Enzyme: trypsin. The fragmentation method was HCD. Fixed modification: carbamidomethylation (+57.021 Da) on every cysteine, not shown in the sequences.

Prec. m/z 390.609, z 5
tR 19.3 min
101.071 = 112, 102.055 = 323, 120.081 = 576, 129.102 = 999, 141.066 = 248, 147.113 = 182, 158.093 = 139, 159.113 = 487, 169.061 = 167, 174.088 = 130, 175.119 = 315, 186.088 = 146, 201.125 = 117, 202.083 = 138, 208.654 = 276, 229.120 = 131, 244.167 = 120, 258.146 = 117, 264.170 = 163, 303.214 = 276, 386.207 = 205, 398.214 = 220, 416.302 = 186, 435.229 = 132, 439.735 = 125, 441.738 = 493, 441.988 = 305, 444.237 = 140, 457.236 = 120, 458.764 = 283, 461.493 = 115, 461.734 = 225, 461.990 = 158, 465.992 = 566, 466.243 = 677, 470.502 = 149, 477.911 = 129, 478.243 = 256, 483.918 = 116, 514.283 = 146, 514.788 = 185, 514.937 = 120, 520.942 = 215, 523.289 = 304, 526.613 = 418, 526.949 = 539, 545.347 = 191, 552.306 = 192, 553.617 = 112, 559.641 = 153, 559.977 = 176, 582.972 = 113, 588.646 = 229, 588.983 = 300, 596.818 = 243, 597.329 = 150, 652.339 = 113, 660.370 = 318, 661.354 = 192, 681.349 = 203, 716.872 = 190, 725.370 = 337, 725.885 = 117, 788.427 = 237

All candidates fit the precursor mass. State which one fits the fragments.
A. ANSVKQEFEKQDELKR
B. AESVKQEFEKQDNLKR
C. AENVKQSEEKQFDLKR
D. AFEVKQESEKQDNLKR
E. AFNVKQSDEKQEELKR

A

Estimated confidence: confident, 99%
Peaks accounted for: Imm-Q (101.071) | Imm-E (102.055) | Imm-F (120.081) | a2 (158.093) | b2-NH3 (169.061) | y1 (175.119) | b2 (186.088) | y3++ (208.654) | y4-H2O++ (264.170) | y2 (303.214) | y6-NH3++ (386.207) | y9+++ (398.214) | y3 (416.302) | y7++ (458.764) | y11+++ (483.918) | y8-H2O++ (514.283) | y8-H2O++ iso1 (514.788) | y8++ (523.289) | y12+++ (526.613) | y12+++ iso1 (526.949) | y4 (545.347) | y13+++ (559.641) | y13+++ iso1 (559.977) | y14+++ (588.646) | y14+++ iso1 (588.983) | y9++ (596.818) | y10-H2O++ (652.339) | y5 (660.370) | y11++ (725.370) | y6 (788.427)